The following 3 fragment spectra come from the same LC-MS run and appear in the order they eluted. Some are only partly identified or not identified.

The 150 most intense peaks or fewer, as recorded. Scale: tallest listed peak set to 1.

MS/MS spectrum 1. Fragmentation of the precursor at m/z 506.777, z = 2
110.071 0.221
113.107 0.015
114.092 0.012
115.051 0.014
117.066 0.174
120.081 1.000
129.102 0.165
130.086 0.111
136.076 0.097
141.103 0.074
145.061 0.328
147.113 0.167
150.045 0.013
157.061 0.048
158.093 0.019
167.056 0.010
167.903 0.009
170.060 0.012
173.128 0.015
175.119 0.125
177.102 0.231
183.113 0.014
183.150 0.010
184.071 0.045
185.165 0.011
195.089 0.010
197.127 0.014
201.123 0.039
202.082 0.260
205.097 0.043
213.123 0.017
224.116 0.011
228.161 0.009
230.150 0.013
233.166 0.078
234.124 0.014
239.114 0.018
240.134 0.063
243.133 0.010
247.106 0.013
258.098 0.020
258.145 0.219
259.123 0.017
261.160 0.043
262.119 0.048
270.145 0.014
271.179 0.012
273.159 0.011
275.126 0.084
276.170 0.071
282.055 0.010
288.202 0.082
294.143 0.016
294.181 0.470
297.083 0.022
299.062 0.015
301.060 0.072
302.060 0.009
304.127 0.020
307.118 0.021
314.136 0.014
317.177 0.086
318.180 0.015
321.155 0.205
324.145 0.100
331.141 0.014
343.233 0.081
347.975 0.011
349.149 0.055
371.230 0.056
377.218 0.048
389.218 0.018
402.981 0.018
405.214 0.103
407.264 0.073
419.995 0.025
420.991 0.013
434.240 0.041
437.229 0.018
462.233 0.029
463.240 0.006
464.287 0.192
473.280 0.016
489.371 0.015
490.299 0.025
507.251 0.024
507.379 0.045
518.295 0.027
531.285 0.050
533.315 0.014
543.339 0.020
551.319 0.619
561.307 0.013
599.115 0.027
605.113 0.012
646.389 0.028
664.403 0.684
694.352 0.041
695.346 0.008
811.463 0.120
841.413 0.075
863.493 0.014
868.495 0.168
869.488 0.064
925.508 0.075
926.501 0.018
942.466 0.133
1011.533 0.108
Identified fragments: 147.11 y1; 294.18 y2; 407.26 y3; 464.29 y4; 551.32 y5; 664.40 y6; 811.46 y7; 868.50 y8; 925.51 y9; 145.06 b2; 202.08 b3; 349.15 b4; 462.23 b5; 129.10 y1-18; 130.09 y1-17; 276.17 y2-18; 646.39 y6-18; 184.07 b3-18; 331.14 b4-18; 117.07 a2; 321.16 a4; 434.24 a5; 115.05 internal GG; 173.13 internal LS-28; 177.10 internal GF-28; 183.11 internal LS-18; 201.12 internal LS; 205.10 internal GF; 233.17 internal FL-28; 240.13 internal LSG-18; 258.15 internal LSG; 261.16 internal FL; 262.12 internal GGF; 318.18 internal GFL; 371.23 internal LSGL; 405.21 internal GFLS; 120.08 Imm-F; 463.24 b5 iso1
Assignment: SGGFLSGLFK
Confidence: leaning, 75%
Next best: GSGFLSGLFK, doubtful, 25%
More than one peptide fits the precursor and some of the fragments.

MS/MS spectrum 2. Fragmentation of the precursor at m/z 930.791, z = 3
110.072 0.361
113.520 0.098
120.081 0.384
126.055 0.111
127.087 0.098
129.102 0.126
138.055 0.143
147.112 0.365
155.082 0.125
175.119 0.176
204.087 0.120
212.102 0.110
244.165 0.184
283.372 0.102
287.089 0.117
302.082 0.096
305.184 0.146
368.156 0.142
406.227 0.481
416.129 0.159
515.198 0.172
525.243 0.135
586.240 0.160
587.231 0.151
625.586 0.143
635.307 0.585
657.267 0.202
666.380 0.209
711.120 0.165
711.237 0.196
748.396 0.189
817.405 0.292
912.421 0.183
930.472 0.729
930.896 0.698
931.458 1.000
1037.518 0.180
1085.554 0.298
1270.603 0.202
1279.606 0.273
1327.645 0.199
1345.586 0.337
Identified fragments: 147.11 y1; 305.18 y3; 406.23 y4; 666.38 y6; 1085.55 y10; 368.16 b3; 635.31 b6; 748.40 b7; 1037.52 b10; 1279.61 b13; 129.10 y1-18; 817.41 b8-18; 127.09 internal PG-28; 155.08 internal PG; 212.10 internal PN; 110.07 Imm-H; 120.08 Imm-F
Assignment: HTEPGILSMANAGPNTNGSQFFITSAK
Confidence: fairly confident, 90%
Next best: none found

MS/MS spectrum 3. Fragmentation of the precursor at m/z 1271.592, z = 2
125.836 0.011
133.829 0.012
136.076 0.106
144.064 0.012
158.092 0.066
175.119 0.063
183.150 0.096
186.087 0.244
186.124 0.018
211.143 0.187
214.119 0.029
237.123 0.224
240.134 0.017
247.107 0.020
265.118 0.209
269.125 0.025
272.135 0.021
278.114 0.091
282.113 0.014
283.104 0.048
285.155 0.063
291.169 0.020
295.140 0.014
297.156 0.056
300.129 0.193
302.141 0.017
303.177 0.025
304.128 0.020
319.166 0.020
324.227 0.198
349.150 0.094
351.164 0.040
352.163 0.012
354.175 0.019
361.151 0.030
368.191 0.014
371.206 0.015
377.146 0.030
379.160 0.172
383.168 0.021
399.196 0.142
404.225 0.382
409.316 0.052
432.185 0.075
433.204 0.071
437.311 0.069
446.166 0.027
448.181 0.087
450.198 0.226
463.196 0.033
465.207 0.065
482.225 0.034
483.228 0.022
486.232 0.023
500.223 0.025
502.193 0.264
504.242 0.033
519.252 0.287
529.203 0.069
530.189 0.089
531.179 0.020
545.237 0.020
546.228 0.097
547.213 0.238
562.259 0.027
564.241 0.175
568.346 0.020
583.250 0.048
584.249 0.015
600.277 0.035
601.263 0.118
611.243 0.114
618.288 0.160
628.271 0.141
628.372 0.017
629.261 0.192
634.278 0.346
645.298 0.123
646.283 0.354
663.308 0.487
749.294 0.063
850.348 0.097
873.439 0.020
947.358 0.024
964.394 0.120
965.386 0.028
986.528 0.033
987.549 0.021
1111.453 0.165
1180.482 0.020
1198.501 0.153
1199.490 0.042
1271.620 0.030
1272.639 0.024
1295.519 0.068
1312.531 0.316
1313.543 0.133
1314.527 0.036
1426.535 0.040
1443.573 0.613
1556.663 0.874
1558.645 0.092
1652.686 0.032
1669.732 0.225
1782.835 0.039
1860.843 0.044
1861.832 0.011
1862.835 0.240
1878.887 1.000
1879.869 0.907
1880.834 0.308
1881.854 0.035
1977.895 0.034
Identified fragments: 175.12 y1; 303.18 y2; 404.23 y3; 519.25 y4; 634.28 y5; 749.29 y6; 850.35 y7; 964.39 y8; 1111.45 y9; 1198.50 y10; 1312.53 y11; 1443.57 y12; 1556.66 y13; 1669.73 y14; 1782.84 y15; 265.12 b2; 379.16 b3; 450.20 b4; 564.24 b5; 663.31 b6; 873.44 b8; 986.53 b9; 158.09 y1-17; 947.36 y8-17; 1180.48 y10-18; 1295.52 y11-17; 1426.54 y12-17; 1862.84 y16-17; 247.11 b2-18; 361.15 b3-18; 432.19 b4-18; 546.23 b5-18; 547.21 b5-17; 645.30 b6-18; 646.28 b6-17; 237.12 a2; 351.16 a3; 183.15 internal PL-28; 186.09 internal NA; 186.12 internal NV-28; 211.14 internal PL; 214.12 internal NV; 278.11 internal YN; 285.16 internal ANV; 300.13 internal NAN; 324.23 internal PLI; 349.15 internal YNA; 399.20 internal NANV; 437.31 internal PLIL; 463.20 internal YNAN; 136.08 Imm-Y; 1313.54 y11 iso1
Assignment: TYNANVPLILMNSFNTDDDTQR
Confidence: confident, 99%
Next best: none found

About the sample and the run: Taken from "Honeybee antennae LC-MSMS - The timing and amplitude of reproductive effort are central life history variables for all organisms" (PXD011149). The biological source of the sample is Apis mellifera. Nurse bee antennae homogenized in liquid nitrogen, urea/thiourea/CHAPS lysis, trypsin digestion, high pH reversed-phase fractionation into 7 fractions; nano-LC-MS/MS on Q Exactive HF with EASY-nLC 1200; label-free quantification in PEAKS. The enzyme used for digestion was trypsin.